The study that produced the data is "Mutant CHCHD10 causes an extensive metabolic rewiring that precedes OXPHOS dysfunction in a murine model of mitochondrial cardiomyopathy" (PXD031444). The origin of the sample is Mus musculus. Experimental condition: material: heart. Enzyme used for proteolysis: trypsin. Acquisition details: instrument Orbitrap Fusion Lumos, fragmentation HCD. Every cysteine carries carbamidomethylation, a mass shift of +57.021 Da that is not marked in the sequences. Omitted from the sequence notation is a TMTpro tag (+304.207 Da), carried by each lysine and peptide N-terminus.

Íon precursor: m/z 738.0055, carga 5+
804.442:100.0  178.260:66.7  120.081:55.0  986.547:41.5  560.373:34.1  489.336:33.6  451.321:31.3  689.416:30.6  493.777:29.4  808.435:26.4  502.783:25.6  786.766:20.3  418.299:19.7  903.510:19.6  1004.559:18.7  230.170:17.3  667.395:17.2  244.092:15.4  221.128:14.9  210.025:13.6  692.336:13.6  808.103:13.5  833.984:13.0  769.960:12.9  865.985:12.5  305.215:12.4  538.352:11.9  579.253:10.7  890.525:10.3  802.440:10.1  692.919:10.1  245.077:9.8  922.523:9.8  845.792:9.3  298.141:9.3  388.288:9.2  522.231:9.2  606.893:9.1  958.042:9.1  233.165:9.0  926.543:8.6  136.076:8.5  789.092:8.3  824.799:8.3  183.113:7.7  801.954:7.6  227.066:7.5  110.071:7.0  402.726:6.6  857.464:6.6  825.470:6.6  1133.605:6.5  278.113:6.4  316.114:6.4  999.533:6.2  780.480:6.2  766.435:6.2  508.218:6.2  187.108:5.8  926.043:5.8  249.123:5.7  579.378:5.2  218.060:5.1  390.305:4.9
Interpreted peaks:
  110.07 immonium H
  120.08 immonium F
  221.13 int TF-CO
  227.07 int ED-H2O
  245.08 int ED
  249.12 int TF
  305.22 tag ion
  316.11 int AED
  390.31 a1
  418.30 b1
  451.32 y1
  489.34 b2
  522.23 int PDTHA
  538.35 y2
  560.37 b3
  606.89 y5++
  667.40 y3
  689.42 b4
  692.92 y7++
  766.44 y8++
  769.96 y9-CH4SO++
  780.48 y4
  789.09 y16+++
  801.95 y9++
  804.44 b5
  808.10 y17+++
  808.44 y17+++ isotope
  833.98 y10-CH4SO++
  845.79 y18+++
  857.46 y10-NH3++
  865.99 y10++
  890.53 y11-CH4SO++
  903.51 b6
  922.52 y11++
  926.04 y12-CH4SO++
  926.54 y12-CH4SO++ isotope
  958.04 y12++
  986.55 b7-H2O
  1004.56 b7
Top hit: LAAEDVTFIGPDTHAIQAM[Oxidation]GDKIESK, 0.99
Mods: oxidation on M19 | Elemental formula: C144[13C]21H268N34[15N]6O51S | Mass error: +1.5 ppm | Protein: Propionyl-CoA carboxylase alpha chain, mitochondrial (Pcca, Q91ZA3) | Location: 152-177 | Measured neutral mass: 3684.991 Da